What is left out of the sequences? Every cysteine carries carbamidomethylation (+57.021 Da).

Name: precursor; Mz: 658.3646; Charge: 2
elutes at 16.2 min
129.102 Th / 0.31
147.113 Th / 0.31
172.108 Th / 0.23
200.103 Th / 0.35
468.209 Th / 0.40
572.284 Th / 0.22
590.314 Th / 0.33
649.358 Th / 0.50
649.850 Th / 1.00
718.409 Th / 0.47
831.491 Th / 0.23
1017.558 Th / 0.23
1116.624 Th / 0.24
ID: QAVDAIKADASVK
Est. probability: 0.99
Molecular formula: C56H98N16O20 | Precursor mass error: +0.2 ppm | Matched intensity: 95% | Bonds covered: 6 of 12 | Precursor neutral mass: 1314.715 Da | Order not fixed by the main ion series: Q1-A2, D4-A5, A8-V12
Fragment matches:
| m/z | ion |
|---|---|
| 147.113 | y1 |
| 590.314 | y6 |
| 718.409 | y7 |
| 831.491 | y8 |
| 1017.558 | y10 |
| 1116.624 | y11 |
| 200.103 | b2 |
| 129.102 | y1-H2O |
| 468.209 | b5-NH3 |
| 172.108 | a2 |
| 649.358 | precursor-H2O^2+ |
| 649.850 | precursor-NH3^2+ |

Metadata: Recorded for this sample: material: biological traces on historical clothing; extract: SDS-PAGE single band, trypsin digest. The proteins had been digested by trypsin. The experiment used Orbitrap Astral as its mass spectrometer.